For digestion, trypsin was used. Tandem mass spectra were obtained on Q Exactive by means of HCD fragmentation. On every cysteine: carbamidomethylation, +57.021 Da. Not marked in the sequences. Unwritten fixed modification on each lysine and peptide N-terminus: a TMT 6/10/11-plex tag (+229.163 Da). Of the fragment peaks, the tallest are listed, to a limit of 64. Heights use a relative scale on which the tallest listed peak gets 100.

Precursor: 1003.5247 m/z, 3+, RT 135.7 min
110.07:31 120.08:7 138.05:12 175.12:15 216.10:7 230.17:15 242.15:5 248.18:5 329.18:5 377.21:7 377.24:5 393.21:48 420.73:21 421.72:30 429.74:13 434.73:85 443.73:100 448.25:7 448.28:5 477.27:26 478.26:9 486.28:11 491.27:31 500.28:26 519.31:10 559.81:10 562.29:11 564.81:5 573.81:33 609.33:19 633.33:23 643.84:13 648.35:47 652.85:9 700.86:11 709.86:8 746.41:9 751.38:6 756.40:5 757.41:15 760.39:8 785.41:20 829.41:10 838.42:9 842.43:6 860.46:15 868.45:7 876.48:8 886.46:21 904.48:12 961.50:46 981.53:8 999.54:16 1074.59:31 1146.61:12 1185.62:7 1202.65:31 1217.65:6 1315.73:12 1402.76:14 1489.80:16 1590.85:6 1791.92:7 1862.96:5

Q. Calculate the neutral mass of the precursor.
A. 3007.552 Da, i.e. (m/z − 1.00728) × 3.

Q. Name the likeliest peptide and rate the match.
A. FAAEHTIFASNTSSLQITNIANATTR
Certainty: confident

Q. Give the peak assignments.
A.
- imm(H), 110.07
- imm(F), 120.08
- y1, 175.12
- internal NT, 216.10
- cleaved tag, 230.17
- internal LQ, 242.15
- internal SLQ, 329.18
- y3, 377.21
- b1, 377.24
- b5++, 393.21
- b6-H2O++, 434.73
- b6++, 443.73
- y4, 448.25
- b2, 448.28
- b7-H2O++, 491.27
- b7++, 500.28
- b3, 519.31
- y5, 562.29
- b8-H2O++, 564.81
- b8++, 573.81
- b9++, 609.33
- y6, 633.33
- b10-H2O++, 643.84
- b4, 648.35
- b10++, 652.85
- b11-H2O++, 700.86
- b11++, 709.86
- y7, 746.41
- b12-H2O++, 751.38
- b12++, 760.39
- b5, 785.41
- b14-H2O++, 838.42
- y8, 860.46
- b6-H2O, 868.45
- b6, 886.46
- y9, 961.50
- b7-H2O, 981.53
- b7, 999.54
- y10, 1074.59
- b8, 1146.61
- y11-NH3, 1185.62
- y11, 1202.65
- b9, 1217.65
- y12, 1315.73
- y13, 1402.76
- y14, 1489.80
- y15, 1590.85
- y17, 1791.92
- y18, 1862.96

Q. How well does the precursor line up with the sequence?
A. The mass error is -1.4 ppm, as the calculated m/z is 1003.5261.

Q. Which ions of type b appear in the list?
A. b1, b2, b3, b4, b5, b6, b7, b8, b9, b10, b11 and b12.

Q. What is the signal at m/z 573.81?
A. mz=573.81; ion=b8++; description=the first 8 residues (FAAEHTIF), charge 2+